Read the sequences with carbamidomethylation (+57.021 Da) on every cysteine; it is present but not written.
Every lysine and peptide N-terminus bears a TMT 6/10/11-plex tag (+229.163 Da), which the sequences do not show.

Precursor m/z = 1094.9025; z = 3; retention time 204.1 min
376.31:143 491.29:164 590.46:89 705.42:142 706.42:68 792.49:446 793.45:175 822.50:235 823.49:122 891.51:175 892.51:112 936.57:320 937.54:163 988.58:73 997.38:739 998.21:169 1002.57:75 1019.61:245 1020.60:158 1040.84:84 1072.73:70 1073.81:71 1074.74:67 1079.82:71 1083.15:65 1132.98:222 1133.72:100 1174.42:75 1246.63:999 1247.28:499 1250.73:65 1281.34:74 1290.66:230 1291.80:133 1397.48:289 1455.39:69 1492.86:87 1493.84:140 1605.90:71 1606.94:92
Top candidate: TYNTINPTDGSVICQVSLAQVSDVDK, 99%
Chemical formula: C135[13C]8H234N34[15N]2O49S
Backbone bonds with an ion: 13 of 25
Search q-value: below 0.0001
From protein: Cytosolic 10-formyltetrahydrofolate dehydrogenase (Aldh1l1, P28037)
Position in protein: 438-463
Precursor neutral mass: 3281.686 Da
Labelled peaks:
| m/z | ion |
|---|---|
| 376.31 | y1 |
| 491.29 | y2 |
| 590.46 | y3 |
| 705.42 | y4 |
| 706.42 | y4 13C |
| 792.49 | y5 |
| 793.45 | y5 13C |
| 822.50 | b5 |
| 823.49 | b5 13C |
| 891.51 | y6 |
| 892.51 | y6 13C |
| 936.57 | b6 |
| 937.54 | b6 13C |
| 997.38 | b16^2 |
| 1002.57 | y7-17 |
| 1019.61 | y7 |
| 1020.60 | y7 13C |
| 1040.84 | b17^2 |
| 1072.73 | y8-18 |
| 1132.98 | b19^2 |
| 1174.42 | y20^2 |
| 1246.63 | b21^2 |
| 1290.66 | y10 |
| 1291.80 | y10 13C |
| 1492.86 | b12 |
| 1605.90 | b13 |

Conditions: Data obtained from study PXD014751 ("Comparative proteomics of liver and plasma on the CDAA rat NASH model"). Sampled organism(s): Rattus norvegicus. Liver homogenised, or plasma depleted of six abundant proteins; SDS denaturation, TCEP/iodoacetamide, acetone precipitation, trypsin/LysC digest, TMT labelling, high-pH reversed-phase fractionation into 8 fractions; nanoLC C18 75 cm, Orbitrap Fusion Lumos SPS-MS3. The sample was digested using trypsin. Spectra were acquired by CID fragmentation; the instrument was Orbitrap Fusion Lumos. MS2 resolution: low (0.5 m/z tolerance).